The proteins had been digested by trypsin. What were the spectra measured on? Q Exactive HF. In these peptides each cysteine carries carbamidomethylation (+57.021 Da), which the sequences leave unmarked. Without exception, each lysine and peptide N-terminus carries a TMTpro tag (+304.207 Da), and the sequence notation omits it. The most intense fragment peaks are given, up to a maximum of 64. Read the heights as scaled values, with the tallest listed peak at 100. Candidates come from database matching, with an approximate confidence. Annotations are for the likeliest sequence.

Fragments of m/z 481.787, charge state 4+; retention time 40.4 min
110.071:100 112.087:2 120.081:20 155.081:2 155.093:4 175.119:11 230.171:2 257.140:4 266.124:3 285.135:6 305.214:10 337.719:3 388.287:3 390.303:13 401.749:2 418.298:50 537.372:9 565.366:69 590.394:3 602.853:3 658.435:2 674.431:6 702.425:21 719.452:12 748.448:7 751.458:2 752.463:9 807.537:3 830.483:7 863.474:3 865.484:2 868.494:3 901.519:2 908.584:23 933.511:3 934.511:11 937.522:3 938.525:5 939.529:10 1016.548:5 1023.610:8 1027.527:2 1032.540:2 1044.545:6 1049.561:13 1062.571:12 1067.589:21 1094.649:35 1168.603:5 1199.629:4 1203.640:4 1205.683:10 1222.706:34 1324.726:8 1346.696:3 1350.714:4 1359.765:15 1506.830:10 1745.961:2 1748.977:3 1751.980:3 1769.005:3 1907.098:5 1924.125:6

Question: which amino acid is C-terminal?
R = arginine.

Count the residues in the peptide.
11 residues in total.

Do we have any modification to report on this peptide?
Negative.

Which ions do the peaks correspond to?
m/z 175.119: y1
m/z 807.537: y4
m/z 908.584: y5
m/z 1023.610: y6
m/z 1094.649: y7
m/z 1222.706: y8
m/z 1359.765: y9
m/z 1506.830: y10
m/z 418.298: b1
m/z 565.366: b2
m/z 702.425: b3
m/z 830.483: b4
m/z 901.519: b5
m/z 1016.548: b6
m/z 590.394: y2-NH3
m/z 1205.683: y8-NH3
m/z 602.853: y8-H2O(2+)
m/z 390.303: a1
m/z 537.372: a2
m/z 674.431: a3
m/z 1924.125: parent
m/z 257.140: internal-FH-CO
m/z 266.124: internal-HQ
m/z 285.135: internal-FH
m/z 110.071: H immonium
m/z 112.087: R-NH3 immonium
m/z 120.081: F immonium
m/z 305.214: tag ion

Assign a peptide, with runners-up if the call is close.
IFHQADTSLKR, 0.99